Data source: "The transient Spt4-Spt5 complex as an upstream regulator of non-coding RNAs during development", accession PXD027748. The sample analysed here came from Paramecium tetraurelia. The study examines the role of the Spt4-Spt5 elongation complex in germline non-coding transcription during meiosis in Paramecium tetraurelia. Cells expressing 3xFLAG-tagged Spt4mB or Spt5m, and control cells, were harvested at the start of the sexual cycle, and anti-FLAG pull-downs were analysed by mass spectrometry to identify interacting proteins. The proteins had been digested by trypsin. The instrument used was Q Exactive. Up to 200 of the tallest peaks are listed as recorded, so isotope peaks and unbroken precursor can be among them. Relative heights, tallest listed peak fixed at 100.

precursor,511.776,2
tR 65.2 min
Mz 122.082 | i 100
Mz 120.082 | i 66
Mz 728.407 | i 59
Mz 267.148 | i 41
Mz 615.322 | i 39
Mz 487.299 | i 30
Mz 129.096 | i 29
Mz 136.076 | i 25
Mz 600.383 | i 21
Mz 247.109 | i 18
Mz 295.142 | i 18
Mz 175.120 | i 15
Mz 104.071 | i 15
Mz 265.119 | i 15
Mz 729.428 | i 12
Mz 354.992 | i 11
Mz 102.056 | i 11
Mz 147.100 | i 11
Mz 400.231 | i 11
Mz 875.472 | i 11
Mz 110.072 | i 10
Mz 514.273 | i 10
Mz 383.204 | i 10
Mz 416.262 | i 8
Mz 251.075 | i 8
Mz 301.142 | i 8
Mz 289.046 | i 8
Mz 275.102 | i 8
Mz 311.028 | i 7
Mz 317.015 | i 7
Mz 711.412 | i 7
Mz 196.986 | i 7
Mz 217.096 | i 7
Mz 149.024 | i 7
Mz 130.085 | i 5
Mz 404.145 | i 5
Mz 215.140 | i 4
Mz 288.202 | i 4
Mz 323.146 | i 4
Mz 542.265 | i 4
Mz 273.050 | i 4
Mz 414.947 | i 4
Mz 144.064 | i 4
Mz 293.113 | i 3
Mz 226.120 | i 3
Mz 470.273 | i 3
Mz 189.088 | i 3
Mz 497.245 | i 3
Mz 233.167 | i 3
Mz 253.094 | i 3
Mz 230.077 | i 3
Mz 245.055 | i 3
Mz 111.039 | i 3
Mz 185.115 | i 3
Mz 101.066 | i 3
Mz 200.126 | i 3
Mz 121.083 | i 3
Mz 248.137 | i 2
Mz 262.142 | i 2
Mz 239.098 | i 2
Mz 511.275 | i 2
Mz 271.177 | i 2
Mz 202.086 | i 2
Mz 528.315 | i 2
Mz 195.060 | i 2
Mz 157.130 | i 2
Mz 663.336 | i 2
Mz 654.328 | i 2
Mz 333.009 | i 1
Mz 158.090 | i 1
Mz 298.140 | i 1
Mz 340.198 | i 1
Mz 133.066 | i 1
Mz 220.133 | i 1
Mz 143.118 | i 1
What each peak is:
- F immonium, 120.082
- y1-NH3, 158.090
- y1, 175.120
- a2, 267.148
- b2, 295.142
- y3-NH3, 383.204
- y3, 400.231
- y4-NH3, 497.245
- y4, 514.273
- y5, 615.322
- y6, 728.407
- y7, 875.472
Match: FFITNPQR (secure)
Formula: C48H71N13O12
Calculated monoisotopic mass: 1021.5345 Da
Share of listed intensity explained: 36%
Backbone bonds with an ion: 6 of 7
Measured neutral mass: 1021.537 Da
Order not shown by the fragments: P6-Q7
Probable co-eluting peptide: EYELAQLR (2+), giving y2 288.202, b2 293.113, y3 416.262, y4 487.299, y5 600.383, y6 729.428